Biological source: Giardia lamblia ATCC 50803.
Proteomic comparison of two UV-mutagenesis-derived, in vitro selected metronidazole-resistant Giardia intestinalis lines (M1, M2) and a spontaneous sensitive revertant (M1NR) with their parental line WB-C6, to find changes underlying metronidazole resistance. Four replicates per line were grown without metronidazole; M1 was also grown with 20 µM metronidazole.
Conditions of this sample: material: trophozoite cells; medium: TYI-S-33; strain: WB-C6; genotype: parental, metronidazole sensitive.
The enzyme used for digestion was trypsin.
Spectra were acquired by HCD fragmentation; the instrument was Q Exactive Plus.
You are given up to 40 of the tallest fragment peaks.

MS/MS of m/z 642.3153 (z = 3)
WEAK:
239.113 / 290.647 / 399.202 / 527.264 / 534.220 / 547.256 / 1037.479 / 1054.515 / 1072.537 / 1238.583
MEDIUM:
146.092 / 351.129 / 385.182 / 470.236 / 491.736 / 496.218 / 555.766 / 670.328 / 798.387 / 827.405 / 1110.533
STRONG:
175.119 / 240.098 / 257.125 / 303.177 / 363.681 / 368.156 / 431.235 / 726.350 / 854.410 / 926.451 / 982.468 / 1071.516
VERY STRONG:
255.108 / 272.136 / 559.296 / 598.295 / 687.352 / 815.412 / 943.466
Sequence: DRPTQQQQQQQQQQR
Match confidence: 99%
Modified residues: none; Formula: C75H125N31O29; Calculated mass: 1923.9259 Da; Share of listed intensity explained: 88%; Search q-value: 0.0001; From protein: Uncharacterized protein (GL50803_0014647, A8B5W0); Residues whose order the peaks leave open: D1-R2, P3-T4
Ion assignments:
  175.12 y1
  255.11 b2-NH3
  257.13 internal QQ
  272.14 b2
  290.65 b5-H2O++
  303.18 y2
  363.68 b6++
  385.18 internal QQQ
  431.24 y3
  470.24 b4
  491.74 b8++
  547.26 b9-NH3++
  555.77 b9++
  559.30 y4
  598.30 b5
  670.33 y5-NH3
  687.35 y5
  726.35 b6
  798.39 y6-NH3
  815.41 y6
  827.41 y13++
  854.41 b7
  926.45 y7-NH3
  943.47 y7
  982.47 b8
  1054.52 y8-NH3
  1071.52 y8
  1110.53 b9
  1238.58 b10